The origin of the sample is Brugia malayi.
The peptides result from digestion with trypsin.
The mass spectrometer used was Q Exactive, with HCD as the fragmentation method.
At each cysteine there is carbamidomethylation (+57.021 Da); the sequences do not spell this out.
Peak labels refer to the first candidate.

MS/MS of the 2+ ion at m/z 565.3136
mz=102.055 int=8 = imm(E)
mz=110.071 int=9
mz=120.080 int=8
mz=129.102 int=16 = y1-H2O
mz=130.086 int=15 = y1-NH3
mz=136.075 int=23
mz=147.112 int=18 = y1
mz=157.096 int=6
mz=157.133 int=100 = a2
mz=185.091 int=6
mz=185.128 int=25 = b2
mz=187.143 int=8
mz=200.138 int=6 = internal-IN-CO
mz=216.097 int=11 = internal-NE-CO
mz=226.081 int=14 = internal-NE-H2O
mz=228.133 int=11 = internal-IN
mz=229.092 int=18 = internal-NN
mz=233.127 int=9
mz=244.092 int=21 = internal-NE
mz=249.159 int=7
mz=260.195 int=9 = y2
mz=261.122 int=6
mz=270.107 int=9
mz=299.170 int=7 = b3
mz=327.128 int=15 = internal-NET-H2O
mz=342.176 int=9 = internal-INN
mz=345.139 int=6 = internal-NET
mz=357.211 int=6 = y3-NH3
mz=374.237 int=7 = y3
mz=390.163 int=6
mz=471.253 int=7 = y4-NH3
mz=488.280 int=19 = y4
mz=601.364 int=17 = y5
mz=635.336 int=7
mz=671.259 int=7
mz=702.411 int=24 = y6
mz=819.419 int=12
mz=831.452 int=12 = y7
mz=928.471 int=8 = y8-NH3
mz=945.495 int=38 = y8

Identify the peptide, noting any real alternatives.
AINETINNIK, probability 99%

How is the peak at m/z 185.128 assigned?
The ion b2 gives the peak at m/z 185.128; it corresponds to the first 2 residues (AI), charge 1+.

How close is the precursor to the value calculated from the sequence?
A theoretical m/z of 565.3142 puts the error at -1.1 ppm.

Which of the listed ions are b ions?
b2 and b3.

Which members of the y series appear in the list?
y1, y2, y3, y4, y5, y6, y7 and y8.